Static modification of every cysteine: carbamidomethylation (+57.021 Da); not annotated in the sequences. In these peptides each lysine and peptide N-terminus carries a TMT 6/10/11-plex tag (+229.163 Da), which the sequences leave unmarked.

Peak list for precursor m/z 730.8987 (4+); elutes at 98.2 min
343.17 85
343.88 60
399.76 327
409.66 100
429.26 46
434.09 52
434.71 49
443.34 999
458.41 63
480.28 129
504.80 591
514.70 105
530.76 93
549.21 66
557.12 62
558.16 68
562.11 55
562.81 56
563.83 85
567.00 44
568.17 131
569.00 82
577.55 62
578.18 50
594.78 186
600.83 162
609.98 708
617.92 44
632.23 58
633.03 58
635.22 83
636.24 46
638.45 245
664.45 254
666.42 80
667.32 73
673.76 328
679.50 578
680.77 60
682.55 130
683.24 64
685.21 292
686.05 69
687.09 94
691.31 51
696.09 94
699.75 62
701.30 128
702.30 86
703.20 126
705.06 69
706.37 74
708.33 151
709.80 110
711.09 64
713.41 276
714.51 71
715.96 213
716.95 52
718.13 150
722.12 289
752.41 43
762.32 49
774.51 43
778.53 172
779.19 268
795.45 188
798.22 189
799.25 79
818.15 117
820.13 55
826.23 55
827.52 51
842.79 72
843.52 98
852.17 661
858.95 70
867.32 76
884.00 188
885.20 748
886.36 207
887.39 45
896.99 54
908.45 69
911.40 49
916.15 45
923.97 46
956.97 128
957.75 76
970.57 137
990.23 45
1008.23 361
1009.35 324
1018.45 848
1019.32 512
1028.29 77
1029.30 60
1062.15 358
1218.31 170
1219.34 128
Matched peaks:
ion	m/z
y4	434.09
y6	635.22
y9	1008.23
y9²⁺	504.80
y11	1218.31
y14²⁺	779.19
y16²⁺	884.00
y19²⁺	1018.45
y20²⁺	1062.15
b1	343.88
b3	557.12
b4	685.21
b5	798.22
b5²⁺	399.76
b6	885.20
b13²⁺	795.45
b14²⁺	852.17
b16²⁺	956.97
b6-H2O	867.32
b6²⁺ or b2	443.34
b4 iso1	686.05
b5 iso1	799.25
b6 iso1	886.36
y11 iso1	1219.34
Top hit: NVNQLSPDGPLPQLPLPYINSSATR, confident, 99%
Mods: only the fixed ones | Chemical formula: C127[13C]4H211N34[15N]O40 | Calculated mass: 2919.5657 Da | Error: -0.0 ppm | Cleavages seen: 12 of 24 | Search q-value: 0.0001 | Precursor neutral mass: 2919.566 Da | Order not fixed by the main ion series: V2-N3, P7-G9, P10-L11, P12-Q13, P15-L16, P17-I19, N20-S21, S22-R25

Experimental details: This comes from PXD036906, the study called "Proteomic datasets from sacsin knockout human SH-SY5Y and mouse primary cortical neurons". This one is from Mus musculus. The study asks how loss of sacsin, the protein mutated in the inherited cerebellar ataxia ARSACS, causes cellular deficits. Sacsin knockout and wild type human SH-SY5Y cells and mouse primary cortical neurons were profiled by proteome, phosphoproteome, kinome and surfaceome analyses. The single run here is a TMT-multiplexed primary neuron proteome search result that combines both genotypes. Enzyme used for proteolysis: trypsin. Precursor fragmentation: CID. Fragments were measured at unit resolution, so match them within 0.5 m/z.